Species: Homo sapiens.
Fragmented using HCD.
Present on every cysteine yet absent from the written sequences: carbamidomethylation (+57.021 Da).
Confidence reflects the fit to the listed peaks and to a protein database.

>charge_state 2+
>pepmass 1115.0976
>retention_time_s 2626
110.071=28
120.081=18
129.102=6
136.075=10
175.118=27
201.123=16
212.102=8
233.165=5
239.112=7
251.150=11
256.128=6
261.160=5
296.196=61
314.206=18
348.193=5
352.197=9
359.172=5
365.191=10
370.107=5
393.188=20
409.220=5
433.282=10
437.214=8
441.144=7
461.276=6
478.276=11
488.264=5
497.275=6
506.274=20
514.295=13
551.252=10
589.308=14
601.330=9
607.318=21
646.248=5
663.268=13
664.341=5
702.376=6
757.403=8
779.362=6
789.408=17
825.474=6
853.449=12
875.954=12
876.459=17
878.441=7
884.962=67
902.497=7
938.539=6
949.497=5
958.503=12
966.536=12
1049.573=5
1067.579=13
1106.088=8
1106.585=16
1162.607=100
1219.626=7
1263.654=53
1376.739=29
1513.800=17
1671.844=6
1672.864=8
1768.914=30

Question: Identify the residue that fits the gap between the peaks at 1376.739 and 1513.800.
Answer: Spacing 137.061 -> histidine (H), residue mass 137.059.

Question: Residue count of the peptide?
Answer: 20 amino acid residues.

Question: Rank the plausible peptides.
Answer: LSLFPGTHLTPYLSTSPLER, confident

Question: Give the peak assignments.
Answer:
110.07: immonium H
120.08: immonium F
136.08: immonium Y
175.12: y1
201.12: b2
233.17: internal-LF-CO
239.11: internal-TH
251.15: internal-HL
256.13: internal-PGT
261.16: internal-LF
296.20: b3-H2O
314.21: b3
348.19: internal-SLF
352.20: internal-THL
393.19: internal-PGTH
409.22: internal-GTHL
433.28: a4
461.28: b4
497.28: y4-NH3
506.27: internal-PGTHL
514.30: y4
601.33: y5
607.32: internal-PGTHLT
702.38: y6
757.40: y13 2+
789.41: y7
853.45: b8
875.95: y16-H2O 2+
876.46: y16-H2O 2+ M+1
884.96: y16 2+
902.50: y8
938.54: a9
949.50: y17-H2O 2+
958.50: y17 2+
966.54: b9
1049.57: b10-H2O
1067.58: b10
1106.09: p-H2O 2+
1106.59: p-NH3 2+
1162.61: y10
1263.65: y11
1376.74: y12
1513.80: y13
1768.91: y16

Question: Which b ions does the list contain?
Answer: b2, b3, b4, b8, b9 and b10.

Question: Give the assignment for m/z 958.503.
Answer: m/z 958.503 is due to y17 2+, that is, the last 17 residues (FPGTHLTPYLSTSPLER), charge 2+.